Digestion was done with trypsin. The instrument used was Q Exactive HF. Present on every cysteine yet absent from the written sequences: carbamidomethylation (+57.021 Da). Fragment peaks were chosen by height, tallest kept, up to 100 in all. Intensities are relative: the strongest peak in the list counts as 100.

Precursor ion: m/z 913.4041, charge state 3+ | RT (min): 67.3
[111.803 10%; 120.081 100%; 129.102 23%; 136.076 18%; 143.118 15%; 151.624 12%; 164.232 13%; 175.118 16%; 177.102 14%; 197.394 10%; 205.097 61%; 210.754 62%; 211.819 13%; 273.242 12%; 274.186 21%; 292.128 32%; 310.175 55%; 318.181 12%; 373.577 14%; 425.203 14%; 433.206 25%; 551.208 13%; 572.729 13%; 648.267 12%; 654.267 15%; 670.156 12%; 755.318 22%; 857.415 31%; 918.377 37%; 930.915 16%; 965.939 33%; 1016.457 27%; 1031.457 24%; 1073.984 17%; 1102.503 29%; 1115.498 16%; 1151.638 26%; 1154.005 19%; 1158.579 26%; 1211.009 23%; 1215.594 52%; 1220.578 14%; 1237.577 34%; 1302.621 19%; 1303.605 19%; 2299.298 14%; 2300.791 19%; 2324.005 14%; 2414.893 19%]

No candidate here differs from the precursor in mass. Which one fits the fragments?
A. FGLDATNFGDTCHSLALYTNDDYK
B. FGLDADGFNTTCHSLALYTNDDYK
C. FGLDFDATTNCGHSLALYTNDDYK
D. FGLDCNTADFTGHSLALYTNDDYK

Selected: D, FGLDCNTADFTGHSLALYTNDDYK.

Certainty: very strong, 99%
Identified fragments: y2 310.175 | y3 425.203 | y5 654.267 | y6 755.318 | y7 918.377 | y8 1031.457 | y9 1102.503 | y10 1215.594 | y11 1302.621 | y17^2 965.939 | y18^2 1016.457 | y21^2 1211.009 | b2 205.097 | b3 318.181 | b4 433.206 | y1-18 129.102 | a2 177.102 | immonium F 120.081 | immonium Y 136.076